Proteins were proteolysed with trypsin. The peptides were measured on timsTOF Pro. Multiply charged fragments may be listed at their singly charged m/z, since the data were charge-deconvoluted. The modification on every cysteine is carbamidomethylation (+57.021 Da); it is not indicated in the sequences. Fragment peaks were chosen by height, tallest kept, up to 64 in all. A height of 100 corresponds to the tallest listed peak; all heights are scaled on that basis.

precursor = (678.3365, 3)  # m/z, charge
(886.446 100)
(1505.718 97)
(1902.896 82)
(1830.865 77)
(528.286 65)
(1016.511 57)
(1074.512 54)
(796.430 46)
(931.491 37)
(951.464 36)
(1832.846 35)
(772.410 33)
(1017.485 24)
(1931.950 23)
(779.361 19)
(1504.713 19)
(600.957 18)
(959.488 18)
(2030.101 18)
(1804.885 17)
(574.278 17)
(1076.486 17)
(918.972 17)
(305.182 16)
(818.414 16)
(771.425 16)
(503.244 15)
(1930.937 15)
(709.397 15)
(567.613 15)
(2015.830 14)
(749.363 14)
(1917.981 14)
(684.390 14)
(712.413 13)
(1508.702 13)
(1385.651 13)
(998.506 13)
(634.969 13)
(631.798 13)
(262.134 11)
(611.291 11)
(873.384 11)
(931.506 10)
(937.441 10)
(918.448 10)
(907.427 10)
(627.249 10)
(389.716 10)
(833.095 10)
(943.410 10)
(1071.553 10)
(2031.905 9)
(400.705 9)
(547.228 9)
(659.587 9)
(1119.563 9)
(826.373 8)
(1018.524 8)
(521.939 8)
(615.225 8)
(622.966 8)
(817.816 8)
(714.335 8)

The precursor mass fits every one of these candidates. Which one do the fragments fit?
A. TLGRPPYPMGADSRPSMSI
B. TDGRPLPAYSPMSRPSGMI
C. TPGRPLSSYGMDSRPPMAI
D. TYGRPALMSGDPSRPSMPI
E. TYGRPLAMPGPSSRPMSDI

TPGRPLSSYGMDSRPPMAI, listed as C. Matches among the b and y ions: 3 for A, 2 for B, 16 for C, 2 for D and 2 for E.

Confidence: secure, 99%
Fragment assignments: 389.716 [b8-18^2+]; 528.286 [y5]; 574.278 [b11^2+]; 631.798 [b12^2+]; 684.390 [y6]; 709.397 [b7]; 771.425 [y7]; 796.430 [b8]; 886.446 [y8]; 907.427 [b17-17^2+]; 931.506 [a9]; 951.464 [b18^2+]; 959.488 [b9]; 998.506 [b10-18]; 1016.511 [b10]; 1017.485 [y9]; 1074.512 [y10]; 1505.718 [b14]; 1830.865 [b17]; 1931.950 [y18]